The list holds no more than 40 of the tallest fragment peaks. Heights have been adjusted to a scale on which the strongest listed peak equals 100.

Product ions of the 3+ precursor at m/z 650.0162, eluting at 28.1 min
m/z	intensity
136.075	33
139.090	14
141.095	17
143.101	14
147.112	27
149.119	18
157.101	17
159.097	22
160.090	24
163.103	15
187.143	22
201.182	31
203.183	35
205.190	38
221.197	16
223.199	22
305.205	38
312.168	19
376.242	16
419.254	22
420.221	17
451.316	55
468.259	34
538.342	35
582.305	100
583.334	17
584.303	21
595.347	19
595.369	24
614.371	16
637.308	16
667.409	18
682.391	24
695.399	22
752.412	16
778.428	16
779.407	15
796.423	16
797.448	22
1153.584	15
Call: [iTRAQ8plex]-YNLTLENNSGSK[iTRAQ8plex] (very likely)
Elemental formula: C70[13C]14H138N22[15N]2O28 | Precursor error: -13.1 ppm | Share of listed intensity explained: 25% | Source protein: Titin (TTN, A0ABI8A553) | Location: 27319-27330 | Observed mass: 1947.027 Da | Order not fixed by the main ion series: Y1-L3, T4-N8
Fragment assignments: 451.32 [y1], 538.34 [y2], 595.37 [y3], 682.39 [y4], 695.40 [b3], 779.41 [y5-NH3], 778.43 [b4-H2O], 667.41 [a3], 136.08 [immonium Y]

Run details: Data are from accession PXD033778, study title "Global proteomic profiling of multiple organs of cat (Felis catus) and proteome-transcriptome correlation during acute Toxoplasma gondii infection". Material from Felis catus was analysed. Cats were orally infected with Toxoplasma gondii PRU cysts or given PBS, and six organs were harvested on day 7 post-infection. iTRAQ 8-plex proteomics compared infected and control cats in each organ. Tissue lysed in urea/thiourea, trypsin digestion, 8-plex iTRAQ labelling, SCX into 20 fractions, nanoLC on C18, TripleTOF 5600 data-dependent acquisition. Conditions of this sample: time: 7 days post-infection. Proteolytic enzyme: trypsin. These spectra were measured on TripleTOF 5600.